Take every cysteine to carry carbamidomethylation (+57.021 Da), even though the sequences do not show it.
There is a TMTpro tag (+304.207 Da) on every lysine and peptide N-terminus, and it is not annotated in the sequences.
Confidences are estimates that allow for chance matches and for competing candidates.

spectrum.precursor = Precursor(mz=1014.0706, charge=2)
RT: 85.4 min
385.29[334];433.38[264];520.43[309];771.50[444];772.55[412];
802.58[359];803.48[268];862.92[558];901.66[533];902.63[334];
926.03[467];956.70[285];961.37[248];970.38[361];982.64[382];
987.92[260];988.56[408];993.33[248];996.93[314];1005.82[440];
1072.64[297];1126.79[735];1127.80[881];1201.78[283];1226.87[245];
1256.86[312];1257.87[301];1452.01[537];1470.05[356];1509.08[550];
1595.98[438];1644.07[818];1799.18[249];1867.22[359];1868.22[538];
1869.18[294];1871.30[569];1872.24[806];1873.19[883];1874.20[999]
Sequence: GASGPQVGNALGSLEPLR [probable, 90%]
Modified residues: only the fixed ones
Intensity explained: 24%
Cleavages seen: 7 of 17
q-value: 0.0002
Observed mass: 2026.127 Da
Residues the ladder does not order: G1-A2, G4-Q6, G8-N9, A10-L11, G12-E15, P16-R18
Peak labels:
385.29[334] y3;433.38[264] b2;520.43[309] b3;771.50[444] y7;772.55[412] unknown;
802.58[359] b6;803.48[268] unknown;862.92[558] unknown;901.66[533] b7;902.63[334] b7+i;
926.03[467] unknown;956.70[285] unknown;961.37[248] unknown;970.38[361] unknown;982.64[382] unknown;
987.92[260] unknown;988.56[408] unknown;993.33[248] unknown;996.93[314] unknown;1005.82[440] unknown;
1072.64[297] b9;1126.79[735] y11;1127.80[881] unknown;1201.78[283] unknown;1226.87[245] unknown;
1256.86[312] b11;1257.87[301] b11+i;1452.01[537] unknown;1470.05[356] unknown;1509.08[550] unknown;
1595.98[438] unknown;1644.07[818] unknown;1799.18[249] unknown;1867.22[359] unknown;1868.22[538] unknown;
1869.18[294] unknown;1871.30[569] unknown;1872.24[806] unknown;1873.19[883] unknown;1874.20[999] unknown

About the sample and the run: Material from Homo sapiens was analysed. Sample conditions: strain: Ramos; material: cells. For digestion, trypsin was used. Precursor fragmentation: CID. MS2 resolution: low (0.5 m/z tolerance).